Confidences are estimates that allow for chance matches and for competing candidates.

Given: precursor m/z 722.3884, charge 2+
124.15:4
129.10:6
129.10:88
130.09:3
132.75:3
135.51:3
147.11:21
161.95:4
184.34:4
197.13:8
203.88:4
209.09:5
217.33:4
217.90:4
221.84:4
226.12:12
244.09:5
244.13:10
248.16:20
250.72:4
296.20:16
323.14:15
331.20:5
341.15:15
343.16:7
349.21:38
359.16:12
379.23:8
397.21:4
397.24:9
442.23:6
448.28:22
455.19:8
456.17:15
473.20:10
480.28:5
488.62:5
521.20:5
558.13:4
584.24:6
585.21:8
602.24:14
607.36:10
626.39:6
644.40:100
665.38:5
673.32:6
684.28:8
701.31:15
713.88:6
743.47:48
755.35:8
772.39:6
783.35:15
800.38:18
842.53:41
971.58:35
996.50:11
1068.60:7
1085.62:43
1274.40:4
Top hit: DDKNEVVPVVTTK, probability 0.99
PTMs: none
Calculated mass: 1442.7617 Da
Share of listed intensity explained: 85%
Backbone bonds with an ion: 10 of 12
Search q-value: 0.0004
From protein: Hypothetical lipoprotein (Fjoh_0248, A5FND4)
Residues: 24-36
Protein's organism: Flavobacterium johnsoniae
Residues whose order the peaks leave open: P8-V9
Fragment ions: {"129.10": "y1-H2O", "130.09": "y1-NH3", "147.11": "y1", "197.13": "internal-VP", "244.09": "internal-NE", "244.13": "internal-DK", "248.16": "y2", "296.20": "internal-VVP", "331.20": "y3-H2O", "341.15": "b3-H2O", "343.16": "internal-NEV", "349.21": "y3", "359.16": "b3", "397.24": "internal-PVVT", "442.23": "internal-NEVV", "448.28": "y4", "455.19": "b4-H2O", "456.17": "b4-NH3", "473.20": "b4", "584.24": "b5-H2O", "585.21": "b5-NH3", "602.24": "b5", "607.36": "y11++", "626.39": "y6-H2O", "644.40": "y6", "673.32": "a6", "684.28": "b6-NH3", "701.31": "b6", "713.88": "precursor-NH3++", "743.47": "y7", "772.39": "a7", "783.35": "b7-NH3", "800.38": "b7", "842.53": "y8", "971.58": "y9", "996.50": "b9", "1068.60": "y10-NH3", "1085.62": "y10"}

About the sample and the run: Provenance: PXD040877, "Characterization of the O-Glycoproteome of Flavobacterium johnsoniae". Sample source (organism): Flavobacterium johnsoniae UW101. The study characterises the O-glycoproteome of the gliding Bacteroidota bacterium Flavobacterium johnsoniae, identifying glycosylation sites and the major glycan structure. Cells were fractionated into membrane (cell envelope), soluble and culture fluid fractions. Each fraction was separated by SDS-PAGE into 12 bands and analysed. The sample: strain: UW101; extract: SDS-PAGE gel bands, trypsin digest. The protein sample was treated with trypsin for digestion. The peptides were measured on Orbitrap Fusion Lumos.